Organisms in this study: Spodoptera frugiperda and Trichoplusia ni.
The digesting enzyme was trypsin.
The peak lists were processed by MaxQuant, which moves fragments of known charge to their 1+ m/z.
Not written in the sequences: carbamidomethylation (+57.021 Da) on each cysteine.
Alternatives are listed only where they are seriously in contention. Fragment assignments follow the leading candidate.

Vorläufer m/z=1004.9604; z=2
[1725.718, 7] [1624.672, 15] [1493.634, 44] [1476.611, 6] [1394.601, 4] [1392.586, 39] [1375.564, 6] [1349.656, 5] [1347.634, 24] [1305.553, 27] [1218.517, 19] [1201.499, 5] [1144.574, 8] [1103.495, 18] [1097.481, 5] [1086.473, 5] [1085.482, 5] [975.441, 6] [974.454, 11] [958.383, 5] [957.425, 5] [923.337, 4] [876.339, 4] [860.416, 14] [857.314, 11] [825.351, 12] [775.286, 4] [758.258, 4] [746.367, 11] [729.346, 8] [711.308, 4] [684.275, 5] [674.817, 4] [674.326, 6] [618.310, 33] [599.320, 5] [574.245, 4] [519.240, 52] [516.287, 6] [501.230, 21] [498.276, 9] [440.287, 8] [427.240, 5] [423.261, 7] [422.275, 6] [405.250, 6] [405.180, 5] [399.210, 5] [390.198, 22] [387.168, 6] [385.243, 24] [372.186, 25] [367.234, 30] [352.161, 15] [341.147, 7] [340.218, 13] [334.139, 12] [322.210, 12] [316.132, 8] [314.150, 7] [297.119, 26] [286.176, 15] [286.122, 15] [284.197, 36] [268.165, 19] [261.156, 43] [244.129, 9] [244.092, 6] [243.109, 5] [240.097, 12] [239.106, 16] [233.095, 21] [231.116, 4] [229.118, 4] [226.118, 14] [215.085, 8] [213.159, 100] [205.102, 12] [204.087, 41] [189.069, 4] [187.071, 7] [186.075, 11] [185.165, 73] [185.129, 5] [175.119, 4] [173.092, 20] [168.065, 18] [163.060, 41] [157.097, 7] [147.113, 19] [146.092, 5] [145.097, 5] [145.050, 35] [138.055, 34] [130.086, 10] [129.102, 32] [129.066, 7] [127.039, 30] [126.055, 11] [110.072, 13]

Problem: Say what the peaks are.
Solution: y1 +K at 147.113; y2 +N at 261.156; y3 +E at 390.198; y4 +E at 519.240; y5 +V at 618.310; y6 +Q at 746.367; y7 +N at 860.416; y8 +N at 974.454; y9 +E at 1103.495; y10 +D at 1218.517; y11 +S at 1305.553; y12 +S at 1392.586; y13 +T at 1493.634; y14 +M at 1624.672; y15 +T at 1725.718; b2 +VL at 213.159; b3 +A at 284.197; b4 +T at 385.243; b5 +M at 516.287; y1-H2O at 129.102; y1-NH3 at 130.086; y2-NH3 at 244.129; y3-H2O at 372.186; y4-H2O at 501.230; y6-NH3 at 729.346; y8-NH3 at 957.425; y9-H2O at 1085.482; y9-NH3 at 1086.473; y10-NH3 at 1201.499; y12-NH3 at 1375.564; y13-NH3 at 1476.611; b4-H2O at 367.234; b5-H2O at 498.276; b6-H2O at 599.320; a2 at 185.165; AT-CO internal at 145.097; AT internal at 173.092; LA internal at 185.129; TM-CO internal at 205.102; TM-H2O internal at 215.085; VE internal at 229.118; TM internal at 233.095; NQ internal at 243.109; EN internal at 244.092; LAT-H2O internal at 268.165; LAT internal at 286.176; ATMT internal at 405.180

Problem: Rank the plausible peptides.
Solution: VLATMTSSDENNQVEENK
Certainty: secure

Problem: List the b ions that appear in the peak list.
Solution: b2, b3, b4 and b5.

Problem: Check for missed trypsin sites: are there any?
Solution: None present.

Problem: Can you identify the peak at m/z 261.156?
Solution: The annotation at m/z 261.156 is y2, which stands for the last 2 residues (NK), charge 1+.

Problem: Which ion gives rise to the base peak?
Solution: m/z 213.159 is due to b2, that is, the first 2 residues (VL), charge 1+.